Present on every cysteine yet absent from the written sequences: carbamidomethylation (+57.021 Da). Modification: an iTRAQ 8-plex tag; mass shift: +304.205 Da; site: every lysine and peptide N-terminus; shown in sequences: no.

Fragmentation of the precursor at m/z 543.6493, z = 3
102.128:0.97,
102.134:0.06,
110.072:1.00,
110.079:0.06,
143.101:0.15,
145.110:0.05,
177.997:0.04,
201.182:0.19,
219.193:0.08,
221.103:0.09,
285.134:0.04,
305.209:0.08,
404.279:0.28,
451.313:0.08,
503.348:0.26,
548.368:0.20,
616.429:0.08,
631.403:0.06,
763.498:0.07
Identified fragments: y1 +K at 451.31 | y2 +P at 548.37 | b1 +V at 404.28 | b2 +V at 503.35 | b3 +I at 616.43 | b4 +F at 763.50 | y3-H3PO4 at 631.40 | internal FH at 285.13 | imm H at 110.07 | cleaved tag at 305.21
Putative peptide: VVIFHT(ph)PK (confidence 99%)
Modifications: phosphorylation on T6
Monoisotopic mass: 1627.9312 Da
Error: -3.2 ppm
Intensity explained: 56%
Protein match: IP08433p (CG32835, Q8IRK3)
Protein positions: 14-21
Order not shown by the fragments: H5-T6

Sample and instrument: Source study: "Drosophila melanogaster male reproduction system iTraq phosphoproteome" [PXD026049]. The specimen is from Drosophila melanogaster. The sample: material: male reproductive system (testis, accessory gland, ejaculatory duct, ejaculatory bulb); extract: TiO2 phosphopeptide enrichment; mixed conditions: Wolbachia wMel-infected and uninfected males, 3 replicates each. The digesting enzyme was trypsin. Mass spectrometer: Q Exactive HF. Fragmentation method: HCD.